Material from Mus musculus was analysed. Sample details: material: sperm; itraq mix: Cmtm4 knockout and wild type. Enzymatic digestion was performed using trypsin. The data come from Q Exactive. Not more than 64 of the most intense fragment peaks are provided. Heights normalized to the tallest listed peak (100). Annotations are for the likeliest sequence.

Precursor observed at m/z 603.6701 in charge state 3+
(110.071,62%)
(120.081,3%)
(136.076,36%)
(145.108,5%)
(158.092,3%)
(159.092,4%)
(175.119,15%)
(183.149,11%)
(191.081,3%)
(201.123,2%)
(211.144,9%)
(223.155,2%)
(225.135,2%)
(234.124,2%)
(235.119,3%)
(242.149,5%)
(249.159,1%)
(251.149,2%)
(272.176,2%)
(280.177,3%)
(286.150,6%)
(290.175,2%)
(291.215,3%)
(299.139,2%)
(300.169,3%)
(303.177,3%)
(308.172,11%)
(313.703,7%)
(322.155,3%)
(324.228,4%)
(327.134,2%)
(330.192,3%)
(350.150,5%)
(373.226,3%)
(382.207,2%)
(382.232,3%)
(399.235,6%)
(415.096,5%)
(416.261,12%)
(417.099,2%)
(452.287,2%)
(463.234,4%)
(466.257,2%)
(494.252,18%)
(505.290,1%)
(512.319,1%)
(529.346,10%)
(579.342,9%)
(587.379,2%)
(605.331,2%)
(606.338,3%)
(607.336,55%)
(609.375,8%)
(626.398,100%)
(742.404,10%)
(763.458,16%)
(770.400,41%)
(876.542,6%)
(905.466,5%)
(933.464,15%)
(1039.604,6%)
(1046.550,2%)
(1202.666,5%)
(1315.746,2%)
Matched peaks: y1 (175.119), y2 (303.177), y3 (416.261), y4 (529.346), y5 (626.398), y5(2+) (313.703), y6 (763.458), y6(2+) (382.232), y7 (876.542), y8 (1039.604), y9 (1202.666), y10 (1315.746), b1 (308.172), b2 (494.252), b3 (607.336), b4 (770.400), b5 (933.464), b6 (1046.550), y1-17 (158.092), y2-17 (286.150), y3-17 (399.235), y4-17 (512.319), y5-17 (609.375), a1 (280.177), a2 (466.257), a3 (579.342), a4 (742.404), a5 (905.466), int. PI-28 (183.149), int. PI (211.144), int. LH-28 (223.155), int. HP (235.119), int. LQ (242.149), int. LH (251.149), int. WL-28 (272.176), int. YY-28 (299.139), int. WL (300.169), int. PIL (324.228), int. YY (327.134), int. PILQ (452.287), int. WLY (463.234), imm. H (110.071), imm. Y (136.076), imm. W (159.092), whole tag (145.108)
Sequences that fit:
  (+144.10)-YWLYYLHPILQR [near certain]
Modifications: an iTRAQ 4-plex tag on the N-terminus; Calculated monoisotopic mass: 1807.9895 Da; Mass error: -0.6 ppm; Bond coverage: 11 of 11; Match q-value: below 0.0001; Species: Mus musculus